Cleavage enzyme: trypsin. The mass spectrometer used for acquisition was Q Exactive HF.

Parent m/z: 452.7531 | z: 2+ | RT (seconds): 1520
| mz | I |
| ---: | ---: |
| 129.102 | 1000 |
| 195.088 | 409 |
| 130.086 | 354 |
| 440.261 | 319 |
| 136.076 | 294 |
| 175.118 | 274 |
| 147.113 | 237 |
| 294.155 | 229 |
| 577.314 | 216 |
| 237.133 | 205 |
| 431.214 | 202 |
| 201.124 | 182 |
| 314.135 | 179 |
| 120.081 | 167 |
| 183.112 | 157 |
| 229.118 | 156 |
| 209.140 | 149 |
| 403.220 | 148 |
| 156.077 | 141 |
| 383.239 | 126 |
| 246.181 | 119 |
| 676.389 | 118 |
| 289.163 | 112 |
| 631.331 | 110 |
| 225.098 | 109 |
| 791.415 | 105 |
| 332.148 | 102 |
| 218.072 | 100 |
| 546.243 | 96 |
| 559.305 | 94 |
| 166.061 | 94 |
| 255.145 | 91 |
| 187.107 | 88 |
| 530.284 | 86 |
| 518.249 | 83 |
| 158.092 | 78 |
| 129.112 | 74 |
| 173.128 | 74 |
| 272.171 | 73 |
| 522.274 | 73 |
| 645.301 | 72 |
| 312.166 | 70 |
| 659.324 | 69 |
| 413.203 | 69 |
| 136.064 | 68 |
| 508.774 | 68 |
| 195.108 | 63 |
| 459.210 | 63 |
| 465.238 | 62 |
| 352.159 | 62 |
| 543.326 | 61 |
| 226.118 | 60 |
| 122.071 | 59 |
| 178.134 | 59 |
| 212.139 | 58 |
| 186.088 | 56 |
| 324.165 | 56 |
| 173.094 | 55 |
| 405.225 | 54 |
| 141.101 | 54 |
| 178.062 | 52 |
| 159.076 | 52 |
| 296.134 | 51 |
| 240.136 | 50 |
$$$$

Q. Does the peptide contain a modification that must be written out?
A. Nope.

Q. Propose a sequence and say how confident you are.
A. LDVHGHVK (confidence 0.99)

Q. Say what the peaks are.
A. y1-H2O (129.102), y1-NH3 (130.086), y1 (147.113), a2 (201.124), b2 (229.118), y2 (246.181), y5(2+) (289.163), internal-VHG (294.155), internal-HGH (332.148), internal-DVH (352.159), y3 (383.239), internal-VHGH (431.214), y4 (440.261), y5 (577.314), a6 (631.331), b6 (659.324), y6 (676.389), y7 (791.415)

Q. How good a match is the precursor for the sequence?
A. Expected m/z 452.7536; deviation -1.1 ppm.

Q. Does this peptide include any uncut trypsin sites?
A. No site was missed.